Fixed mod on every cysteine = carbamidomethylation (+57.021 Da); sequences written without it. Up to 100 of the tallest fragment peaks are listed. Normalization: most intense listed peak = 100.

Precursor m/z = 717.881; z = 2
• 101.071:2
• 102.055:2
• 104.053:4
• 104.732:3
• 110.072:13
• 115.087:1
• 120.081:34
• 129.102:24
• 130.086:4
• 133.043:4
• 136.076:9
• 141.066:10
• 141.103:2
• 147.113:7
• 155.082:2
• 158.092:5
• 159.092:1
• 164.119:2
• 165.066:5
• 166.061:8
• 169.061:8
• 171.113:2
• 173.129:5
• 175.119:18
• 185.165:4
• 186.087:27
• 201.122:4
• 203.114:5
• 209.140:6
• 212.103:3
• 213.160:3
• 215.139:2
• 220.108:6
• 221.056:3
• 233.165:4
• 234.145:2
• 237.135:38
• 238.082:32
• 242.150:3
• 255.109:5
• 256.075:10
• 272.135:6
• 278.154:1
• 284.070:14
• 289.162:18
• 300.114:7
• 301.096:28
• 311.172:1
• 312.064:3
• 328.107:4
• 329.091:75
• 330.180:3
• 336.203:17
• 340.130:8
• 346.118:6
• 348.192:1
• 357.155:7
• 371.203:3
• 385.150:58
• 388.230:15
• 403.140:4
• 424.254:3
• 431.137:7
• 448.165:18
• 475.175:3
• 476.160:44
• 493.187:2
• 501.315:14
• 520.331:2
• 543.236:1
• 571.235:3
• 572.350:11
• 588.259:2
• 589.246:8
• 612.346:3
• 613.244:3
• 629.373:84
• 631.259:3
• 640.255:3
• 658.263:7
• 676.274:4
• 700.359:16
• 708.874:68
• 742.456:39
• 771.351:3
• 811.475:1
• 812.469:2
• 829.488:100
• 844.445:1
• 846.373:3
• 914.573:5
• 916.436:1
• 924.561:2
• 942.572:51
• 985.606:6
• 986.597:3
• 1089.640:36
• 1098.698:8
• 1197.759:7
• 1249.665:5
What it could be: unassigned

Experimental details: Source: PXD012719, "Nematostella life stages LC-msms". Organism: Nematostella vectensis. The peptides result from digestion with trypsin. The spectra come from Q Exactive, and fragmentation was by HCD.